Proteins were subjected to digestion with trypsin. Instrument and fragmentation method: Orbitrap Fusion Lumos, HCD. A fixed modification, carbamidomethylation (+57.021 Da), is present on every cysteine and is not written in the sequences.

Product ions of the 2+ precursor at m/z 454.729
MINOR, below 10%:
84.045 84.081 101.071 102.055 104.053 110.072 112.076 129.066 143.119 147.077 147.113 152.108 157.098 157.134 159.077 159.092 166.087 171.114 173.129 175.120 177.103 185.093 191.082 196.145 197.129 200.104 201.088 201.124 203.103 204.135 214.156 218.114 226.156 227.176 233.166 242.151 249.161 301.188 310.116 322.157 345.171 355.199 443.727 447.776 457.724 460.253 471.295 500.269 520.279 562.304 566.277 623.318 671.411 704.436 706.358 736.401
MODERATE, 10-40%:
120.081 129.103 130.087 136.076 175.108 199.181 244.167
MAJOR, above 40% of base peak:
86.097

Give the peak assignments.
immonium E-H2O = 84.045, immonium K-NH3 = 84.081, immonium E = 102.055, immonium F = 120.081, y1-H2O+ = 129.103, y1-NH3+ = 130.087, y1+ = 147.113, immonium W = 159.092, a2+ = 175.108, b2-H2O+ = 185.093, b2+ = 203.103, y2-H2O+ = 226.156, y2+ = 244.167, y5-NH3++ = 345.171, y3-H2O+ = 355.199, y4+ = 520.279, y5+ = 706.358

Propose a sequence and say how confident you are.
TTWFEPK
Confidence: strong

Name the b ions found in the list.
b2.

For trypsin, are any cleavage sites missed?
Count: 0.